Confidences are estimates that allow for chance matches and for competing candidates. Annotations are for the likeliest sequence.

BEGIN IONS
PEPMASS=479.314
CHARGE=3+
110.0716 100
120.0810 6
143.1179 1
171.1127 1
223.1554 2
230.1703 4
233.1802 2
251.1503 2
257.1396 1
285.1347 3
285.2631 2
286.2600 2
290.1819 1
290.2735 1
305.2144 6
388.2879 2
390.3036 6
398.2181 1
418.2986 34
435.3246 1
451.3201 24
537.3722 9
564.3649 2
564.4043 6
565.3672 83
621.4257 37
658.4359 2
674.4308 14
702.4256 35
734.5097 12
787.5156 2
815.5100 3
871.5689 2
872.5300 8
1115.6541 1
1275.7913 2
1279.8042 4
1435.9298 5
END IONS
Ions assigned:
y1 451.3201
y2 564.4043
y3 621.4257
y4 734.5097
y5 871.5689
b1 418.2986
b2 565.3672
b3 702.4256
b4 815.5100
b5 872.5300
a1 390.3036
a2 537.3722
a3 674.4308
a4 787.5156
p 1435.9298
internal-LG-CO 143.1179
internal-LG 171.1127
internal-HL-CO 223.1554
internal-HL 251.1503
internal-FH-CO 257.1396
internal-FH 285.1347
internal-FHL 398.2181
immonium H 110.0716
immonium F 120.0810
tag ion 305.2144
Potential peptides: {"(tmtpro)-LFHLGLK(tmtpro)": "confident, 99%"}
Monoisotopic mass: 1434.9208 Da; Matched intensity: 94%; Cleavages seen: 6 of 6; Source protein: Sulfide:quinone oxidoreductase, mitochondrial (SQOR, A0A9F2QUP7); Residues the ladder does not order: none

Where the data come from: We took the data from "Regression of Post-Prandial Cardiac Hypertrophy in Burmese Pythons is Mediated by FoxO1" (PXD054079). The sample derives from Python bivittatus. Recorded for this sample: material: heart ventricle tissue; mixed: pooled feeding timepoints (TMT multiplex). Proteolysis was carried out with trypsin. Measured on Q Exactive HF-X. Multiply charged fragments may be listed at their singly charged m/z, since the data were charge-deconvoluted.